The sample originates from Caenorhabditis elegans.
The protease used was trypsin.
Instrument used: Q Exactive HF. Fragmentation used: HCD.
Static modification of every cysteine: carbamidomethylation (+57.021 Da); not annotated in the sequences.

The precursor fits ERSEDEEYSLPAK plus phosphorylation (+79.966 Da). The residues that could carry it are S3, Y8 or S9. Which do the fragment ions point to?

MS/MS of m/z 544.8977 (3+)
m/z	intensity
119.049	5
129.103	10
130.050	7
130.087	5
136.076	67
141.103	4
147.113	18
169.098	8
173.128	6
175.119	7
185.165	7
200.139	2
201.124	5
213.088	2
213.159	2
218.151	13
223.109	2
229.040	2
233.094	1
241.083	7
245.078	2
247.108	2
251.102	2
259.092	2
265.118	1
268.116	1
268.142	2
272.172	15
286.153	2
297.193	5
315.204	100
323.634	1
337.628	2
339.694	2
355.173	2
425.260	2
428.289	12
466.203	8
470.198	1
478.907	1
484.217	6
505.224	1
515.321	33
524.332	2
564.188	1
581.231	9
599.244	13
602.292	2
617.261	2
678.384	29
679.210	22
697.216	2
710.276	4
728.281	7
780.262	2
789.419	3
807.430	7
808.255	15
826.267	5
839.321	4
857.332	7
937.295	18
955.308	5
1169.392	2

The site turns out to be S3: ERS(ph)EDEEYSLPAK. Ion(s) y6 at 678.384, y7 at 807.430 and b7 at 955.308: match for S3, no match for Y8. y5 at 515.321, y6 at 678.384 and y7 at 807.430 will fit S3 but will not fit S9.

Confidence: 99%
Peak annotations: 129.103 = y1-H2O, 130.087 = y1-NH3, 136.076 = Y immonium, 141.103 = PA-CO internal, 147.113 = y1, 169.098 = PA internal, 200.139 = y2-H2O, 201.124 = y2-NH3, 218.151 = y2, 223.109 = YS-CO internal, 233.094 = YS-H2O internal, 241.083 = EE-H2O internal, 245.078 = ED internal, 251.102 = YS internal, 259.092 = EE internal, 268.142 = b2-H2O, 286.153 = b2, 297.193 = y3-H2O, 315.204 = y3, 339.694 = y6++, 355.173 = b3-H3PO4, 428.289 = y4, 484.217 = b4-H3PO4, 515.321 = y5, 564.188 = b4-H2O, 599.244 = b5-H3PO4, 678.384 = y6, 679.210 = b5-H2O, 697.216 = b5, 728.281 = b6-H3PO4, 789.419 = y7-H2O, 807.430 = y7, 808.255 = b6-H2O, 826.267 = b6, 857.332 = b7-H3PO4, 937.295 = b7-H2O, 955.308 = b7